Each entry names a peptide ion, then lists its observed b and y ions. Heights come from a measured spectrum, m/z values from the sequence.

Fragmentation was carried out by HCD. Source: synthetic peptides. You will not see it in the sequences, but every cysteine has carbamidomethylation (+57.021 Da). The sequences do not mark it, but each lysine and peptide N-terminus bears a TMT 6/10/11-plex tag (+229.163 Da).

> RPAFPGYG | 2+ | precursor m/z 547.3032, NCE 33
[
> 239.103:46 "y2"
> 296.124:9 "y3"
> 351.218:43 "b4++"
> 386.271:19 "b1"
> 393.177:100 "y4"
> 399.745:38 "b5++"
> 428.256:58 "b6++"
> 509.787:74 "b7++"
> 540.245:10 "y5"
> 554.361:8 "b3"
> 701.430:47 "b4"
> 708.335:4 "y7"
> 855.504:32 "b6"
]

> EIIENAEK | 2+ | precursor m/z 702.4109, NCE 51
[
> 359.213:100 "b1"
> 376.276:11 "y1"
> 472.297:33 "b2"
> 505.318:3 "y2"
> 576.355:3 "y3"
> 585.381:9 "b3"
> 690.398:1 "y4"
> 714.424:7 "b4"
> 828.466:4 "b5"
]

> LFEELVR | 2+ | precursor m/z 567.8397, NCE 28
[
> 175.119:100 "y1"
> 274.187:4 "y2"
> 343.254:27 "b1"
> 387.271:32 "y3"
> 490.323:5 "b2"
> 516.314:18 "y4"
> 619.365:11 "b3"
> 645.357:2 "y5"
> 748.408:14 "b4"
> 792.425:6 "y6"
> 861.492:3 "b5"
]

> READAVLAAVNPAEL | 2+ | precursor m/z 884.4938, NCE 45
[
> 132.102:8 "y1"
> 261.145:3 "y2"
> 332.182:3 "y3"
> 386.271:17 "b1"
> 429.234:9 "y4"
> 492.787:100 "b7++"
> 515.314:6 "b2"
> 528.306:82 "b8++"
> 563.825:26 "b9++"
> 586.351:8 "b3"
> 613.359:3 "b10++"
> 670.380:1 "b11++"
> 701.378:77 "b4"
> 713.383:1 "y7"
> 772.415:26 "b5"
> 871.484:34 "b6"
> 984.568:15 "b7"
> 1055.605:15 "b8"
> 1126.642:12 "b9"
> 1225.710:2 "b10"
> 1339.753:4 "b11"
]

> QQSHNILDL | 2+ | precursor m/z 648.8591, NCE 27
[
> 247.129:2 "y2"
> 355.693:4 "b4++"
> 360.213:3 "y3"
> 412.714:56 "b5++"
> 469.256:100 "b6++"
> 473.297:1 "y4"
> 525.798:55 "b7++"
> 573.319:3 "b3"
> 583.312:86 "b8++"
> 587.340:1 "y5"
> 710.378:7 "b4"
> 824.421:4 "b5"
> 937.505:2 "b6"
]

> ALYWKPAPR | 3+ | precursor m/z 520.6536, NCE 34
[
> 175.119:14 "y1"
> 272.172:7 "y2"
> 301.207:12 "b1"
> 343.209:1 "y3"
> 399.263:5 "y5++"
> 414.291:11 "b2"
> 440.262:29 "y4"
> 492.303:8 "y6++"
> 560.850:100 "b5++"
> 573.835:12 "y7++"
> 577.355:12 "b3"
> 609.376:4 "b6++"
> 630.377:20 "y8++"
> 644.895:43 "b7++"
> 693.421:5 "b8++"
> 763.434:4 "b4"
> 797.519:3 "y5"
> 1146.662:2 "y7"
]

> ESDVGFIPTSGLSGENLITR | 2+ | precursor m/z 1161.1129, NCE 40
[
> 175.119:22 "y1"
> 276.167:4 "y2"
> 359.213:24 "b1"
> 389.251:4 "y3"
> 446.245:8 "b2"
> 502.335:5 "y4"
> 561.272:100 "b3"
> 616.378:12 "y5"
> 660.340:21 "b4"
> 717.362:53 "b5"
> 802.442:5 "y7"
> 864.430:58 "b6"
> 889.474:4 "y8"
> 977.514:25 "b7"
> 1059.579:4 "y10"
> 1146.611:6 "y11"
> 1247.659:3 "y12"
> 1344.712:31 "y13"
> 1457.796:4 "y14"
> 1661.886:4 "y16"
]